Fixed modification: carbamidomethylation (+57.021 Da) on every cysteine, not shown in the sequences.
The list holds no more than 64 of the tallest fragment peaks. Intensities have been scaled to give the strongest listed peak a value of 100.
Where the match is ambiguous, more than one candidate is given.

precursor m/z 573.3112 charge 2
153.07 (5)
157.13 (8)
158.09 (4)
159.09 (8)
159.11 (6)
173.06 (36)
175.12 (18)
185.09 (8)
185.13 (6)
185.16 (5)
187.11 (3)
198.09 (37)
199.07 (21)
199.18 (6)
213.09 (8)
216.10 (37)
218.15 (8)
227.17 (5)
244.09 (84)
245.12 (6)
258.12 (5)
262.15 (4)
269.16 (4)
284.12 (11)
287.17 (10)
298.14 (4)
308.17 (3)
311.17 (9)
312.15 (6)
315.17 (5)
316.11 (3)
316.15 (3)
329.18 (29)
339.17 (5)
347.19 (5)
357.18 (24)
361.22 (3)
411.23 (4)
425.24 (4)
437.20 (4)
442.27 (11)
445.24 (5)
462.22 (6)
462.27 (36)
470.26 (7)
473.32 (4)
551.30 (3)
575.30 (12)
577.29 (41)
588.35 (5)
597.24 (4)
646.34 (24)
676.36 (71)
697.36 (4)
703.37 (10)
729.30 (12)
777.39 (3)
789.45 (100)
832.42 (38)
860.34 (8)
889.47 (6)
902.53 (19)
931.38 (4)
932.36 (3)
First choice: N(deam)GAILVDTVSR [0.99]
Mods: deamidation on N1
Chemical formula: C48H84N14O18
Theoretical neutral mass: 1144.6088 Da
Precursor error: -0.8 ppm
Bonds covered: 9 of 10
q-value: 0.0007
Protein match: ErfK/YbiS/YcfS/YnhG family protein/Tat domain protein (SPO0075, Q5LWL8)
Organism: Ruegeria pomeroyi
Assignments: AI-CO internal 157.13 | y1-NH3 158.09 | VS-CO internal 159.11 | b2 173.06 | y1 175.12 | AI internal 185.13 | VS internal 187.11 | IL-CO internal 199.18 | a3 216.10 | IL internal 227.17 | b3 244.09 | y2-NH3 245.12 | y2 262.15 | VDT-H2O internal 298.14 | VDT internal 316.15 | a4 329.18 | b4-H2O 339.17 | b4 357.18 | y3 361.22 | a5 442.27 | y4-NH3 445.24 | y4 462.27 | b5 470.26 | y5 577.29 | y6 676.36 | y7 789.45 | y8 902.53

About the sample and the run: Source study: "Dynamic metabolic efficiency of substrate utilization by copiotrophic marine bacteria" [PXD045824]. The study covers Alteromonas macleodii and Ruegeria pomeroyi DSS-3. The digestion used trypsin. Instrument | Orbitrap Fusion.